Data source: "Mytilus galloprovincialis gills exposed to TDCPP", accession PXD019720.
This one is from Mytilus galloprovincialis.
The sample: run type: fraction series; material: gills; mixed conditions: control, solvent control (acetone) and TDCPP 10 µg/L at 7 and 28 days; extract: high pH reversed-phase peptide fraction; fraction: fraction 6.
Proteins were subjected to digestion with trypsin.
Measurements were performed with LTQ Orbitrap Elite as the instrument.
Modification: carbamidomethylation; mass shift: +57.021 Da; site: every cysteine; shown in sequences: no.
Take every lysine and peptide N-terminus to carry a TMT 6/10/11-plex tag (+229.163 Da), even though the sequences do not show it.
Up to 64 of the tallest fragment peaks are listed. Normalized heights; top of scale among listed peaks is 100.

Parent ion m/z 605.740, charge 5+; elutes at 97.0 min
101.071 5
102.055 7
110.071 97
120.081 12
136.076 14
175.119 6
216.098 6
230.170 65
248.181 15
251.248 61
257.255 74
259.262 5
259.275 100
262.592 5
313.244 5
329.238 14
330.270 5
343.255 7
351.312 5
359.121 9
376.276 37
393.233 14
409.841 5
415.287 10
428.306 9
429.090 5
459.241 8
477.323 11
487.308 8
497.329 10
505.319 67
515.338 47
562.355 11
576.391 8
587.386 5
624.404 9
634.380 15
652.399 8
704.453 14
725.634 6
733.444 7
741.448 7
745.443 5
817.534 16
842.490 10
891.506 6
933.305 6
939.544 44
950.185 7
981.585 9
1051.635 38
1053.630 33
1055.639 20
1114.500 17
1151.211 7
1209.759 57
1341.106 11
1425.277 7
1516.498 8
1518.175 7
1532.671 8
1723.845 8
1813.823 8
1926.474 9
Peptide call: VVSHSSQVDENLFGKPTHVEK
Reliability: high
Other candidates: none found
PTMs: only the fixed ones; Chemical formula: C126[13C]12H221N32[15N]3O40; Calculated monoisotopic mass: 3023.6649 Da; Intensity explained: 40%; Cleavages seen: 9 of 20; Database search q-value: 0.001; Protein's organism: Mytilus galloprovincialis
Matched peaks: 101.07 Q immonium, 102.06 E immonium, 110.07 H immonium, 120.08 F immonium, 230.17 cleaved tag, 329.24 b1, 359.12 internal DEN, 376.28 y1, 428.31 b2, 487.31 y2-H2O, 497.33 b3-H2O, 505.32 y2, 515.34 b3, 562.36 internal FGK, 624.40 a4, 652.40 b4, 741.45 y4, 842.49 y5, 939.54 y6